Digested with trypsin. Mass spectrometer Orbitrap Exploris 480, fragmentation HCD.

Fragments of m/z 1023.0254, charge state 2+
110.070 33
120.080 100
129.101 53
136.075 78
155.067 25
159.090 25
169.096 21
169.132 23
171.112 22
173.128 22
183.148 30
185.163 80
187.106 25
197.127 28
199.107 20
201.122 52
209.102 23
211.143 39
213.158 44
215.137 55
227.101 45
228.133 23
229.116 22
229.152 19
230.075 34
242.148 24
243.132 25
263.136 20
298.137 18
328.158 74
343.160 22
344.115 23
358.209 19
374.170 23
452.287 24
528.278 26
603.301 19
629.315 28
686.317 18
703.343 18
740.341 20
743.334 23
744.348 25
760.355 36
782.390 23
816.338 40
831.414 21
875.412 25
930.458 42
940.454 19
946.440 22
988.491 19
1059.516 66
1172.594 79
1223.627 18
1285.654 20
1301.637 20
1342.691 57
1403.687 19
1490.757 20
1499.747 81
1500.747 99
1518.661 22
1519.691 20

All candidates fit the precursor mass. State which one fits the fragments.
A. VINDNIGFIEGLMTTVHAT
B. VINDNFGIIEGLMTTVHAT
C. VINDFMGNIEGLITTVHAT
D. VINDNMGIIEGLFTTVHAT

Option: B; peptide: VINDNFGIIEGLMTTVHAT.

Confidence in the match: 0.99
Identified fragments:
imm H	110.070
imm F	120.080
int GI	171.112
int TV-CO	173.128
a2	185.163
int TV	201.122
int HA	209.102
b2	213.158
int IE-CO	215.137
int IN	228.133
int ND	230.075
int IE	243.132
y3	328.158
int IND	343.160
int NDN	344.115
y5	528.278
y6	629.315
b6-NH3	686.317
b6	703.343
b7-NH3	743.334
b7	760.355
y9	930.458
y10	1059.516
b11	1172.594
b12	1285.654
y13	1342.691
b14-H2O	1499.747
b14-NH3	1500.747